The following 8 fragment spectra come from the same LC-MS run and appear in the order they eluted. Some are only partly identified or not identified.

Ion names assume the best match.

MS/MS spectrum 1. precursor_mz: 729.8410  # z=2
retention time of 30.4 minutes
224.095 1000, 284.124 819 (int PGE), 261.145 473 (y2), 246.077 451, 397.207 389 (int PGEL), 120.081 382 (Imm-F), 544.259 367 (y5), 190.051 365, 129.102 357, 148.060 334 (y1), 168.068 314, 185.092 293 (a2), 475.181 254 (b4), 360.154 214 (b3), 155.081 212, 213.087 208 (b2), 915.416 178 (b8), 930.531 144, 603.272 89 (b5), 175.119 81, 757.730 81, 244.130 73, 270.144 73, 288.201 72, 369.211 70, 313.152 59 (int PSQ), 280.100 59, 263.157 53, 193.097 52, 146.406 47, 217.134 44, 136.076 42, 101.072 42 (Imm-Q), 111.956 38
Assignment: DPFDKPSQPGELE
Conf.: very strong

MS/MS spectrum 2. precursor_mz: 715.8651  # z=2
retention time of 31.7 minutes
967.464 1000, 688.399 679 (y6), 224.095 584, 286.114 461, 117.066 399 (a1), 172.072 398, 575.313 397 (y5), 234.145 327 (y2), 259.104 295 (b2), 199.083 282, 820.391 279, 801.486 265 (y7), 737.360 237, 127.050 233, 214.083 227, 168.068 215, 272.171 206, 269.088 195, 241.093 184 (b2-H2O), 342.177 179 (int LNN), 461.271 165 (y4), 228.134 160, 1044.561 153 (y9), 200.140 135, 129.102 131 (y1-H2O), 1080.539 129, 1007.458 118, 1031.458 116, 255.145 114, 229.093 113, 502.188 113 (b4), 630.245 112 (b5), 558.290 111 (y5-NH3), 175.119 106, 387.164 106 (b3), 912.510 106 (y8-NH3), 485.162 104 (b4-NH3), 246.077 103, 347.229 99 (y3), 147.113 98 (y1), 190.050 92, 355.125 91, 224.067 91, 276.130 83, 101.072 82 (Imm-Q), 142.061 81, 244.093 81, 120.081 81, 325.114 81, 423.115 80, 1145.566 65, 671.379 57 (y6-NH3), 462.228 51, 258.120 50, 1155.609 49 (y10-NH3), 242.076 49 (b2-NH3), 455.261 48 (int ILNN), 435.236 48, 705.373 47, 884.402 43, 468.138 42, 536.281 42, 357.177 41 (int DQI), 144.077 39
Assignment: (cam)-SNQDQILNNLSK
Conf.: moderate

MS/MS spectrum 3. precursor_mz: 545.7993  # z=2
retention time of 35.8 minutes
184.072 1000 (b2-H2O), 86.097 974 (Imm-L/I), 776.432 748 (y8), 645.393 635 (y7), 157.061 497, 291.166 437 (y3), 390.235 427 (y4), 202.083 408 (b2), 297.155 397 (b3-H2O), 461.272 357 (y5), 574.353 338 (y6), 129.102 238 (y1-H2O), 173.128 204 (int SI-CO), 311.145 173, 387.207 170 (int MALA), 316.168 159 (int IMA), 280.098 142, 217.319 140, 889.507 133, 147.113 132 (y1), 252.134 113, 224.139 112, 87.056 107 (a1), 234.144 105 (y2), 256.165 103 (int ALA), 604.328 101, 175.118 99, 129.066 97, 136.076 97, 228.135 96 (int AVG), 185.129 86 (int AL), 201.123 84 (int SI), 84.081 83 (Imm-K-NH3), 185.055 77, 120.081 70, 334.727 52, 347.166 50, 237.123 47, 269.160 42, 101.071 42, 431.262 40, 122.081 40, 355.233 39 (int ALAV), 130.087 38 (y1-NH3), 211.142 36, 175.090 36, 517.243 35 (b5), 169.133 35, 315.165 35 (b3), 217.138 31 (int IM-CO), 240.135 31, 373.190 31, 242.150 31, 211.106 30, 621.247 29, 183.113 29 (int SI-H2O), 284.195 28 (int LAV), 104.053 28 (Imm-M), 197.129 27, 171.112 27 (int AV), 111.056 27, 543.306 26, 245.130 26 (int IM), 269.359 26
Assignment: (cam)-GSIMALAVGSK
Conf.: moderate

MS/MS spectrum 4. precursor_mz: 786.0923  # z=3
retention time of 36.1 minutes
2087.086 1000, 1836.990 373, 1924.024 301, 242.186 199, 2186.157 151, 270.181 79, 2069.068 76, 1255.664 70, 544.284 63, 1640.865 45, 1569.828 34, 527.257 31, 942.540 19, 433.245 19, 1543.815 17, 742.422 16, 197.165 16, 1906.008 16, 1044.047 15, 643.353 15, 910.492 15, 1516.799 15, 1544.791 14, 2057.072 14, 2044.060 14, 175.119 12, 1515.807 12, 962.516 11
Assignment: no reliable match

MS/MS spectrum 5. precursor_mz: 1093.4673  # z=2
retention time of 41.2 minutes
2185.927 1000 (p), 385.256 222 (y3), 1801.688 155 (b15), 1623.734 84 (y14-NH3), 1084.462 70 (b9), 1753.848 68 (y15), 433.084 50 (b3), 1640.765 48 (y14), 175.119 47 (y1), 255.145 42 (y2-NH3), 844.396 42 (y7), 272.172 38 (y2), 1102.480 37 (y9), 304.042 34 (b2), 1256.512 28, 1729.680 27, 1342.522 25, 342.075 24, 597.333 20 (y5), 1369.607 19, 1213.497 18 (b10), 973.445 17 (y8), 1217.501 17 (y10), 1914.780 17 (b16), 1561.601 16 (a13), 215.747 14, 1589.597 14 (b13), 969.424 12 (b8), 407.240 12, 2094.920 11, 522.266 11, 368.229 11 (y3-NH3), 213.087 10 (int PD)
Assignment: C(pyrocam)C(cam)ELPGLRDEESC(cam)PDLPR
Conf.: strong

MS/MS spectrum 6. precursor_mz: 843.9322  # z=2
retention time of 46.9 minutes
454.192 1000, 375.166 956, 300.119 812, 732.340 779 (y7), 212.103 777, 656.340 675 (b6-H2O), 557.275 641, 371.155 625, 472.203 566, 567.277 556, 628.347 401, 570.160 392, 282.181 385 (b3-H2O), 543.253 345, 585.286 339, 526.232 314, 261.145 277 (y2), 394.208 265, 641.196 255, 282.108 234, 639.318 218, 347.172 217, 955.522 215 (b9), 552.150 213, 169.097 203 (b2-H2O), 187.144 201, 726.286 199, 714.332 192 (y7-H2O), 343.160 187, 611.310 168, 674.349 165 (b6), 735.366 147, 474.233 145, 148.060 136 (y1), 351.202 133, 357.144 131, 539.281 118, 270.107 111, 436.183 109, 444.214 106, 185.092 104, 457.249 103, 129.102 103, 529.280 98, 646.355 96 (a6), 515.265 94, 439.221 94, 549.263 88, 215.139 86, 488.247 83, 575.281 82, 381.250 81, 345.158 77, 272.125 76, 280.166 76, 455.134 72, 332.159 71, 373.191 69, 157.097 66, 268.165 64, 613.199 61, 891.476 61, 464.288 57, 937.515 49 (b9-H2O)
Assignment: VSLPNYPAIPSDATLE
Conf.: strong

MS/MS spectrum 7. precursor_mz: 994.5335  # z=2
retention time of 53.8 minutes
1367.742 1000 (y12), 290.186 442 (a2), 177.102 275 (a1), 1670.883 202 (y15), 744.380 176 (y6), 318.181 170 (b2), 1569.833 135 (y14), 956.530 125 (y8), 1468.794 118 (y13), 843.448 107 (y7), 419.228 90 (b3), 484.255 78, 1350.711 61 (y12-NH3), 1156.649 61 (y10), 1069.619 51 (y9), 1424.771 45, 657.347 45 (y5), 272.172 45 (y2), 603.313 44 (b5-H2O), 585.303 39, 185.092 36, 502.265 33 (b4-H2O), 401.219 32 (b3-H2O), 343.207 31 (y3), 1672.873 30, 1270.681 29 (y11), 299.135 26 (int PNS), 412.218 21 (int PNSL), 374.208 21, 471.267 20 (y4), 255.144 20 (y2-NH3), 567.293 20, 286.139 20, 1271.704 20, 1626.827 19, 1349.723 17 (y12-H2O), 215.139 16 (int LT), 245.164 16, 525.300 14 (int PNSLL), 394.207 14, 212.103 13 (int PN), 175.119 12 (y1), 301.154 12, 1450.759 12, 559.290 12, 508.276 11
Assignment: (cam)-FLTTTPNSLLVSWQAPR
Conf.: moderate

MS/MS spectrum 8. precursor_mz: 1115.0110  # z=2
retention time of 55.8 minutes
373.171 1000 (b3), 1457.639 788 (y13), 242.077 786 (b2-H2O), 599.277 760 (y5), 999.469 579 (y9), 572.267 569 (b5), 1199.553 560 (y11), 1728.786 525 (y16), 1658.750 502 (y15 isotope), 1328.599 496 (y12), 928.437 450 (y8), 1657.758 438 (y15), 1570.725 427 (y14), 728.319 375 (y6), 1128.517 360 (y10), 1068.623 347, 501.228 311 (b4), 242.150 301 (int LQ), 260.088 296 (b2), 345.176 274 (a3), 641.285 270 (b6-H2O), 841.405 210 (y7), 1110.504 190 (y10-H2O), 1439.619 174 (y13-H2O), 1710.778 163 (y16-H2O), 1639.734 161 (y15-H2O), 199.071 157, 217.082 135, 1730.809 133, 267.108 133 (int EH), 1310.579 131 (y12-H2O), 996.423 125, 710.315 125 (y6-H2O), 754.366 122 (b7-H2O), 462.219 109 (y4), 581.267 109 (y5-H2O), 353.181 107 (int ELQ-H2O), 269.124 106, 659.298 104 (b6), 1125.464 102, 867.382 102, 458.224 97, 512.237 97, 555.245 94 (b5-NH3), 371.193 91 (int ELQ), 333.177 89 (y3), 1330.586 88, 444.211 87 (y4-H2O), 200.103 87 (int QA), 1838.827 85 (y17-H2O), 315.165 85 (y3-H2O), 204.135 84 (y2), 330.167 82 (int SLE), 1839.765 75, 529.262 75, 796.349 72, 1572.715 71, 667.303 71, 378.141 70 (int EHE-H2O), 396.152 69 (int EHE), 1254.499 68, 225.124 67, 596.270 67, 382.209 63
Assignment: (carb)-SELQASLEEAEASLEHEEGK
Conf.: strong

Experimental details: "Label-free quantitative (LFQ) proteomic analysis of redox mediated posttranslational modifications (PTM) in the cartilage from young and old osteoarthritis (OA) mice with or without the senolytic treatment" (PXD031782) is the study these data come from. Sample species: Mus musculus. Cartilage digested with hyaluronidase and collagenase, sequential 1 M NaCl then guanidine HCl extraction, SDS-PAGE and trypsin digestion; label-free LC-MS/MS on Q Exactive HF with open search for oxidative PTMs. Sample details: strain: C57BL/6; material: knee joint cartilage; health: osteoarthritis (anterior cruciate ligament transection). Proteins were subjected to digestion with trypsin. The experiment used Q Exactive HF as its mass spectrometer.